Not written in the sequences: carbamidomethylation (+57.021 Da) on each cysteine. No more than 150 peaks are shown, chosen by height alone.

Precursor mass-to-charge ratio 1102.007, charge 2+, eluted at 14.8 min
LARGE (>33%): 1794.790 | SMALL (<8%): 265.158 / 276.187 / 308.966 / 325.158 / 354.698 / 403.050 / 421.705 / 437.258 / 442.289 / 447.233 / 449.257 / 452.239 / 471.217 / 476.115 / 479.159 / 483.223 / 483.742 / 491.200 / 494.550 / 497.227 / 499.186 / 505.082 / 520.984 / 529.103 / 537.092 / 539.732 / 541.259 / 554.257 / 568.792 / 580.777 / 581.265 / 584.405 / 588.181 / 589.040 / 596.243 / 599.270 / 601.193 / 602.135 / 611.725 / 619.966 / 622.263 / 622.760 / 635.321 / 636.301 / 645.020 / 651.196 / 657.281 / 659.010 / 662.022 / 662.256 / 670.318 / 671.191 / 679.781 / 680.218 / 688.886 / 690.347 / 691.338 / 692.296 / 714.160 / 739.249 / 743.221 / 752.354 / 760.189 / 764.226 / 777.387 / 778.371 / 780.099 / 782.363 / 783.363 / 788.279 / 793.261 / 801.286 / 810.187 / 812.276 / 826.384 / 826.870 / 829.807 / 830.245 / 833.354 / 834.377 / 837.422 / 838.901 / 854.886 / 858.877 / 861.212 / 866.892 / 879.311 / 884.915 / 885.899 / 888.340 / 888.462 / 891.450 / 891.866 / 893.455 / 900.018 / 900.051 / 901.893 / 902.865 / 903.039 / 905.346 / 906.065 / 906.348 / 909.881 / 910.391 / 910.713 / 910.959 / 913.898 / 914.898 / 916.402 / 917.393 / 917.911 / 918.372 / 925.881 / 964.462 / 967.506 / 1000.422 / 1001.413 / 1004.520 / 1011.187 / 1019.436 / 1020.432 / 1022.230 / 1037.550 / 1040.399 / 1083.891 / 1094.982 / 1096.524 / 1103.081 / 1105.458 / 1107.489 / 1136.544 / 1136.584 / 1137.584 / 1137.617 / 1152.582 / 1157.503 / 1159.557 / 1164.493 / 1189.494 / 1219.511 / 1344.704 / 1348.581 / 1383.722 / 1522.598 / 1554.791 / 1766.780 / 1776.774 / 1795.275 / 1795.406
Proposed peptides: unknown

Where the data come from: In terms of species, the sample is from Homo sapiens. The proteins were cleaved with trypsin. Acquired on timsTOF Pro with CID.